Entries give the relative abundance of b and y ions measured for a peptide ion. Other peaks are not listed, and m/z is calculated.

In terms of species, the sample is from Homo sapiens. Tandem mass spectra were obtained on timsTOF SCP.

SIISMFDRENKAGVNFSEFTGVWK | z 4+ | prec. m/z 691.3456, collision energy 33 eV
314.207 528 b(3)
333.192 999 y(2)
489.282 345 y(4)
540.263 415 b(9)^2+
550.774 471 y(9)^2+
590.330 373 y(5)
607.796 380 y(10)^2+
657.330 415 y(11)^2+
661.332 535 b(11)^2+
696.851 506 b(12)^2+
725.361 408 b(13)^2+
737.398 366 y(6)
774.896 619 b(14)^2+
831.917 338 b(15)^2+
842.428 169 y(15)^2+
866.441 338 y(7)
953.473 408 y(8)
1013.489 253 b(18)^2+
1100.541 134 y(9)
1214.584 260 y(10)

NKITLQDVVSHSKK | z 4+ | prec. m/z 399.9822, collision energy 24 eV
356.229 560 b(3)
362.240 651 y(3)
457.277 999 b(4)
499.299 711 y(4)
586.331 954 y(5)
685.399 711 y(6)

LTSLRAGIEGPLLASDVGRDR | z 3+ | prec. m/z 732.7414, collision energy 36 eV
215.139 503 b(2)
252.138 525 y(4)^2+
290.146 321 y(2)
301.672 890 y(5)^2+
302.171 795 b(3)
350.211 387 b(7)^2+
402.702 737 y(7)^2+
415.255 445 b(4)
438.220 787 y(8)^2+
446.247 306 y(3)
471.274 197 b(9)^2+
494.762 547 y(9)^2+
499.785 569 b(10)^2+
503.268 73 y(4)
548.311 999 b(11)^2+
571.356 467 b(5)
599.831 569 y(11)^2+
602.337 66 y(5)
604.854 773 b(12)^2+
628.341 372 y(12)^2+
661.396 481 b(13)^2+
692.863 474 y(13)^2+
699.415 984 b(7)
717.364 576 y(6)
740.430 489 b(15)^2+
749.405 532 y(14)^2+
777.915 379 y(15)^2+
804.396 321 y(7)
812.499 182 b(8)
813.434 350 y(16)^2+
875.433 503 y(8)
941.541 190 b(9)
988.517 153 y(9)
998.563 474 b(10)
1208.700 109 b(12)

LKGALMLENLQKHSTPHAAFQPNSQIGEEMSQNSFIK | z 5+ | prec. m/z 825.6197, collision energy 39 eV
242.186 489 b(2)
483.329 92 b(5)
494.297 622 y(4)
608.340 591 y(5)
614.369 459 b(6)
691.835 642 y(12)^2+
727.453 591 b(7)
736.399 102 y(6)
799.380 336 y(14)^2+
823.431 999 y(7)
954.471 306 y(8)
1083.514 387 y(9)
1269.578 245 y(11)

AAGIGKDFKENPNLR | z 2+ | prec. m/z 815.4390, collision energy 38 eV
370.208 888 b(5)
499.299 444 y(4)
613.330 523 b(7)
613.342 840 y(5)
742.384 999 y(6)
760.399 650 b(8)
1017.548 745 y(8)

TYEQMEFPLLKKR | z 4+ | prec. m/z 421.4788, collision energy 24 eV
265.118 819 b(2)
377.769 985 y(6)^2+
431.309 819 y(3)
451.303 999 y(7)^2+
544.393 971 y(4)
657.477 860 y(5)
754.530 652 y(6)

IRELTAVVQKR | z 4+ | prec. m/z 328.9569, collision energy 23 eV
315.208 548 y(5)^2+
399.235 506 b(3)
401.251 465 y(7)^2+
431.272 763 y(3)
512.319 819 b(4)
530.341 999 y(4)
613.367 326 b(5)
629.409 479 y(5)
700.446 520 y(6)
801.494 180 y(7)

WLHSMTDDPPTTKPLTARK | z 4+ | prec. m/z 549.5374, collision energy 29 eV
343.221 423 y(6)^2+
374.251 264 y(3)
407.269 496 y(7)^2+
436.192 576 b(7)^2+
437.230 153 b(3)
457.793 306 y(8)^2+
475.299 999 y(4)
493.705 227 b(8)^2+
508.317 638 y(9)^2+
524.262 638 b(4)
556.843 588 y(10)^2+
588.383 466 y(5)
605.369 741 y(11)^2+
655.302 251 b(5)
685.436 932 y(6)
756.350 337 b(6)
813.531 264 y(7)
836.440 257 y(15)^2+
914.578 196 y(8)
986.404 61 b(8)
1015.626 172 y(9)

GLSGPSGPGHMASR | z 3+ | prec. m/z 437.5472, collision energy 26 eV
262.151 716 y(2)
301.147 914 y(5)^2+
333.188 961 y(3)
378.185 905 y(7)^2+
406.695 829 y(8)^2+
450.211 886 y(9)^2+
464.229 481 y(4)
489.727 811 b(11)^2+
498.738 811 y(10)^2+
499.251 999 b(6)
527.248 396 y(11)^2+
570.764 754 y(12)^2+
601.287 434 y(5)
658.309 368 y(6)
755.362 584 y(7)
812.383 471 y(8)
899.415 405 y(9)

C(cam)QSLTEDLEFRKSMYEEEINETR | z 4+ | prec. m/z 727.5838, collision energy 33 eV
276.167 759 y(2)
289.096 446 b(2)
316.672 677 y(5)^2+
376.129 380 b(3)
405.209 462 y(3)
445.714 471 y(7)^2+
489.213 256 b(4)
519.252 999 y(4)
590.260 264 b(5)
632.336 528 y(5)
690.317 487 b(11)^2+
761.379 553 y(6)
764.851 471 y(12)^2+
834.330 396 b(7)
890.421 611 y(7)
916.436 438 y(14)^2+
1019.464 289 y(8)
1210.058 83 y(19)^2+

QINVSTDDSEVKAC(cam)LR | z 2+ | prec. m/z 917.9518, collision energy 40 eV
356.193 465 b(3)
448.234 876 y(3)
455.261 739 b(4)
519.271 698 y(4)
542.293 766 b(5)
643.341 315 b(6)
647.366 479 y(5)
873.395 506 b(8)
875.477 287 y(7)
962.509 999 y(8)
1188.538 547 b(11)
1192.563 671 y(10)
1593.754 315 y(14)